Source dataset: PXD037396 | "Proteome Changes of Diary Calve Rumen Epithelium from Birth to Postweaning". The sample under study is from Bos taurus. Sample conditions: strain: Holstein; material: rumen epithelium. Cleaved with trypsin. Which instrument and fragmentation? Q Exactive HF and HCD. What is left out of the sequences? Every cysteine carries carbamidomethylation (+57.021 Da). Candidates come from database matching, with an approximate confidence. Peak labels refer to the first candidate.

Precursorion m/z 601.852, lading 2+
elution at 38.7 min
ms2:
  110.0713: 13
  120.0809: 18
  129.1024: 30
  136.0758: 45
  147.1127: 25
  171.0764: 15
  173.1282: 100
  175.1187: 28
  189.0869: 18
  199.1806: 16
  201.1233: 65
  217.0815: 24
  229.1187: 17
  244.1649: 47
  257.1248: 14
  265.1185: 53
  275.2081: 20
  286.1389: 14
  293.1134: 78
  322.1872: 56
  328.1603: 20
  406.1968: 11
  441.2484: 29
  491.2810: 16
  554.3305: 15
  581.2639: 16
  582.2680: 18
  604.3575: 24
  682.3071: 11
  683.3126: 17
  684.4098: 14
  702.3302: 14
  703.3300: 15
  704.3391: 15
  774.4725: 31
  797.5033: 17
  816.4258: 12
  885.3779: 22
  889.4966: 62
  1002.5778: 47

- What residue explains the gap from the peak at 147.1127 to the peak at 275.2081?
  The difference is 128.0954, which corresponds to lysine (K), residue mass 128.0950.

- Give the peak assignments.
  129.10: y1-H2O; 147.11: y1; 173.13: a2; 201.12: b2; 275.21: y2; 286.14: internal IDG; 491.28: y4; 774.47: y7; 889.50: y8; 1002.58: y9

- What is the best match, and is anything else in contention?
  SLIDGILTDKK
P(correct): 0.99
Other candidates: n/a

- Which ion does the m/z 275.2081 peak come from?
  The ion y2 gives the peak at m/z 275.2081; it corresponds to the last 2 residues (KK), charge 1+.

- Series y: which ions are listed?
  y1, y2, y4, y7, y8 and y9.